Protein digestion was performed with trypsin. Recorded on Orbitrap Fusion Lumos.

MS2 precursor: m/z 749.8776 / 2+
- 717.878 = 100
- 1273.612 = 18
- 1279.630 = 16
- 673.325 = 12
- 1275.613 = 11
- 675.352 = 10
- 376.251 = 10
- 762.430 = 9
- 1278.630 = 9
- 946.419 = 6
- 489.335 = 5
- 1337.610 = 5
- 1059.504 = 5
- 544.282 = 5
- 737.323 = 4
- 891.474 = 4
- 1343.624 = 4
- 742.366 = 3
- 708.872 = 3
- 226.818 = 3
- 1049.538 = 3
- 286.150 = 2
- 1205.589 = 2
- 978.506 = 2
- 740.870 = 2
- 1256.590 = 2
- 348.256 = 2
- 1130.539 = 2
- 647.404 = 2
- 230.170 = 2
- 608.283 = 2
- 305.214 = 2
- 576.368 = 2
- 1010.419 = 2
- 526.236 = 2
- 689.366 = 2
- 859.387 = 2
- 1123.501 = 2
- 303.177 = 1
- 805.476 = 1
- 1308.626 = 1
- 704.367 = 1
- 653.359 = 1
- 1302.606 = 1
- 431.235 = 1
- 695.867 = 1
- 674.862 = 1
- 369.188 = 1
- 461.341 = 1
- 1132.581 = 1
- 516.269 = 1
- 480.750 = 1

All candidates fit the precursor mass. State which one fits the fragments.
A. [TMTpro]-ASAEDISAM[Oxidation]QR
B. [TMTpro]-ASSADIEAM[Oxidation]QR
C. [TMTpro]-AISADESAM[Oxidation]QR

Best fit: C
The b and y ion matches total 7 for A, 5 for B and 13 for C.

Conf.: high
Fragment assignments: 286.150 -> y2-NH3, 303.177 -> y2, 305.214 -> intact tag, 348.256 -> a1, 376.251 -> b1, 461.341 -> a2, 489.335 -> b2, 544.282 -> y5-CH4SO, 576.368 -> b3, 608.283 -> y5, 647.404 -> b4, 673.325 -> y6-CH4SO, 717.878 -> prec-CH4SO++, 737.323 -> y6, 740.870 -> prec-H2O++, 762.430 -> b5, 859.387 -> y8-CH4SO, 891.474 -> b6, 946.419 -> y9-CH4SO, 978.506 -> b7, 1010.419 -> y9, 1049.538 -> b8, 1059.504 -> y10-CH4SO, 1123.501 -> y10, 1132.581 -> b9-CH4SO